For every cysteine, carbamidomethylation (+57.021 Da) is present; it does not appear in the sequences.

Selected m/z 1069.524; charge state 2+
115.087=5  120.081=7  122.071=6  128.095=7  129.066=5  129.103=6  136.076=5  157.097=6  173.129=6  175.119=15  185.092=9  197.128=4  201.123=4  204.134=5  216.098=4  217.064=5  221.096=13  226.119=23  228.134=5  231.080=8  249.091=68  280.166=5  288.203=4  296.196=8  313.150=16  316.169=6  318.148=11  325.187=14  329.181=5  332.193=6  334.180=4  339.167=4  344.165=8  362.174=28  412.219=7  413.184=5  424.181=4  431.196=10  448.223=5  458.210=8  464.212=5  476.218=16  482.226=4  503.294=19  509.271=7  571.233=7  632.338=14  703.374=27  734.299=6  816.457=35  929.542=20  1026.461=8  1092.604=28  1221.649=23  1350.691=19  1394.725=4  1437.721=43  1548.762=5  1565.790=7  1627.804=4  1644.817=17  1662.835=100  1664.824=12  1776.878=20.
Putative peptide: M(+15.99)TLNPQSEEYILAENTLR
Chance of being right: 0.99
Bonds covered: 15 of 17; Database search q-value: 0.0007; Order taken from the database: M1-T2, N15-T16
Peaks accounted for: [(136.076, "imm. Y"), (175.119, "y1"), (185.092, "b2-CH4SO"), (216.098, "QS internal"), (221.096, "a2"), (226.119, "PQ internal"), (228.134, "LN internal"), (231.080, "b2-H2O"), (249.091, "b2"), (288.203, "y2"), (313.150, "PQS internal"), (325.187, "LNP internal"), (329.181, "TLN internal"), (334.180, "a3"), (344.165, "b3-H2O"), (362.174, "b3"), (412.219, "b4-CH4SO"), (448.223, "a4"), (458.210, "b4-H2O"), (476.218, "b4"), (503.294, "y4"), (509.271, "b5-CH4SO"), (571.233, "PQSEE internal"), (632.338, "y5"), (703.374, "y6"), (734.299, "PQSEEY internal"), (816.457, "y7"), (929.542, "y8"), (1092.604, "y9"), (1221.649, "y10"), (1350.691, "y11"), (1437.721, "y12"), (1548.762, "y13-NH3"), (1565.790, "y13"), (1644.817, "y14-H2O"), (1662.835, "y14"), (1776.878, "y15")]

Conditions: The study's record names Spodoptera frugiperda and Trichoplusia ni. The sample: strain: Sf21; material: cells; extract: tryptic peptides, high pH reversed-phase prefractionated; method: MaxQuant Andromeda peak list, HCD FTMS. The peptides come from proteins digested with trypsin. Fragment peaks have been charge-reduced to 1+ wherever their charge could be determined.